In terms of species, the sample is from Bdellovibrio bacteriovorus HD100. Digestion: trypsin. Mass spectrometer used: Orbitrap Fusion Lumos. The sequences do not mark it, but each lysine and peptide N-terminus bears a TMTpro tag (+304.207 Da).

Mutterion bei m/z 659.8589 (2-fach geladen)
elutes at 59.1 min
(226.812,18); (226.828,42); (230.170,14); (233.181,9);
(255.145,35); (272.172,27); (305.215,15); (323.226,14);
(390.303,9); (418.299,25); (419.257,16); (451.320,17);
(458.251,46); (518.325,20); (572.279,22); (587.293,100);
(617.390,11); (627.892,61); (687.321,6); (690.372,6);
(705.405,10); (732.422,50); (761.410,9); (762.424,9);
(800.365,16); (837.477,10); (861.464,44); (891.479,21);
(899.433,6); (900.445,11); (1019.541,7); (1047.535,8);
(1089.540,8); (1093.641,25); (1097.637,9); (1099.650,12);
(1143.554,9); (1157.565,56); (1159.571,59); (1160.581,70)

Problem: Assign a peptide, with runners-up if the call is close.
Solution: NVVDEWPR
Confidence in the match: very strong, 99%
Alternatives: -

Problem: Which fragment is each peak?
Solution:
ion	m/z
y2 +PR	272.172
y3 +W	458.251
y4 +E	587.293
b1 +N	419.257
b2 +V	518.325
b3 +V	617.390
b4 +D	732.422
b5 +E	861.464
b6 +W	1047.535
y2-NH3	255.145
a6	1019.541
intact tag	305.215

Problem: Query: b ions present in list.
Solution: b1, b2, b3, b4, b5 and b6.